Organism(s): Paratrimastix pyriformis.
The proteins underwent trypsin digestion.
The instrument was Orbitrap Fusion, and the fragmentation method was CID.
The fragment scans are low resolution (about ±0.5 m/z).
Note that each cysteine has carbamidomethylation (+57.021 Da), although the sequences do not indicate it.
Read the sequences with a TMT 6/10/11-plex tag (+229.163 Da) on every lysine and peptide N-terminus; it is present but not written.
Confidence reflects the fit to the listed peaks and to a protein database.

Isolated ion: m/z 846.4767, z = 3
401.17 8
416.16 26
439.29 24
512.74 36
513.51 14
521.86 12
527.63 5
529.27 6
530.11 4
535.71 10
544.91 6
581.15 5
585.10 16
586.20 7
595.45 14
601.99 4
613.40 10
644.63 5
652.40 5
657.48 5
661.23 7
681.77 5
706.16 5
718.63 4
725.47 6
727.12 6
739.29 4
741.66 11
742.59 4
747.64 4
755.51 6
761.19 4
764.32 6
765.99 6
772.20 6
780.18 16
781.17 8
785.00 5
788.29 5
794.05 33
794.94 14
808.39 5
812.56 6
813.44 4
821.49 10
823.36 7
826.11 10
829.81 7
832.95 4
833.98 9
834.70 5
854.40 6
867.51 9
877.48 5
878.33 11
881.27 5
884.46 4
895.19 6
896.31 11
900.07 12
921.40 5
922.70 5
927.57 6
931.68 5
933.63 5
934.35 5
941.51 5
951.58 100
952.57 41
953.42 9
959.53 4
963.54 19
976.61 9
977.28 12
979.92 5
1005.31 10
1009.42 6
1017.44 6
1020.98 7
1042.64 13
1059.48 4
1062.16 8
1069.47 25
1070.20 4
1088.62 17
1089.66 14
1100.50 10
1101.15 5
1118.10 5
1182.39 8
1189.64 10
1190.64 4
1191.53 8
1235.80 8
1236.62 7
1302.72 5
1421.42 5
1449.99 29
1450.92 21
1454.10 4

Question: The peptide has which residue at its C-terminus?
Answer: Arginine (R).

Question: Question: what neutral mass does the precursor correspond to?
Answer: The neutral mass is 2536.408 Da, from (m/z − 1.00728) × 3.

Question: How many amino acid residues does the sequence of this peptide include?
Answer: The peptide has 21 residues.

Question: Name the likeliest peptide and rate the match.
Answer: ADLPPATFFLFHPLGAPDLLR
Probability correct: 99%

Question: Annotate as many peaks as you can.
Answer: 401.17 -> y3, 416.16 -> b2, 529.27 -> b3, 544.91 -> y10^2, 595.45 -> y5-H2O or b9^2, 613.40 -> y5, 741.66 -> y7, 742.59 -> y7 M+1, 794.05 -> b12^2, 854.40 -> y8, 867.51 -> a7, 877.48 -> b7-H2O, 927.57 -> b15^2, 933.63 -> y9-H2O, 951.58 -> y9, 952.57 -> y9 M+1, 1005.31 -> y18^2, 1042.64 -> b8, 1069.47 -> b18^2, 1088.62 -> y10, 1089.66 -> y10 M+1, 1182.39 -> b20^2, 1189.64 -> b9, 1190.64 -> b9 M+1, 1235.80 -> y11, 1236.62 -> y11 M+1, 1302.72 -> b10, 1449.99 -> b11, 1450.92 -> b11 M+1

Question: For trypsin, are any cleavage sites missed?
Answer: It has none.

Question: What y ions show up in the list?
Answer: y3, y5, y7, y8, y9, y10, y11 and y18.